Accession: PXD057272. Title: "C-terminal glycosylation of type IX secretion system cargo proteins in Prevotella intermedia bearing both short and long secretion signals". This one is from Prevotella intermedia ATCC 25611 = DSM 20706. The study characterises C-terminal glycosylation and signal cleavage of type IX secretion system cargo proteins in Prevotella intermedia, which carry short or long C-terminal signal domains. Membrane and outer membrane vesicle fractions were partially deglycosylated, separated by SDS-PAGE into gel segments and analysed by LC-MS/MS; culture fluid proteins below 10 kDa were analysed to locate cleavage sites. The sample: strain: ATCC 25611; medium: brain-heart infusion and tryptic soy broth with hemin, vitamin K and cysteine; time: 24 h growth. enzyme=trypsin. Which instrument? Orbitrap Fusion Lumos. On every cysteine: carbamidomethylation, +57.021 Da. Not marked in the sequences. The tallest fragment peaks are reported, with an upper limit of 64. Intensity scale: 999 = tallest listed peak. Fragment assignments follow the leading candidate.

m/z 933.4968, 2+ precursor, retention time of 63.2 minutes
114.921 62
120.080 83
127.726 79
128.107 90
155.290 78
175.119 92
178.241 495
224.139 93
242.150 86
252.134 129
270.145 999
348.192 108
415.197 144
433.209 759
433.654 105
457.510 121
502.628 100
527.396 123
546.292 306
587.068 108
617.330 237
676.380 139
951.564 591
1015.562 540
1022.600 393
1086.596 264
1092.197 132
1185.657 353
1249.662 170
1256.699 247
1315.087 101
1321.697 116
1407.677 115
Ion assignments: 175.119 -> y1, 676.380 -> y6, 1015.562 -> y9, 1086.596 -> y10, 1249.662 -> y11, 270.145 -> b2, 433.209 -> b3, 546.292 -> b4, 617.330 -> b5, 951.564 -> y9-CH4SO, 1022.600 -> y10-CH4SO, 1185.657 -> y11-CH4SO, 1256.699 -> y12-CH4SO, 252.134 -> b2-H2O, 415.197 -> b3-H2O, 128.107 -> a1, 242.150 -> a2, 348.192 -> internal YLA
Top candidate: [Acetyl]-INYLAYAPEIAAVM[Oxidation]LR
Chance of being right: 85%
Monoisotopic mass: 1864.9757 Da | Precursor mass error: +1.8 ppm | Intensity explained: 75% | Backbone bonds with an ion: 8 of 15 | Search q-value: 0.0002 | Measured neutral mass: 1864.979 Da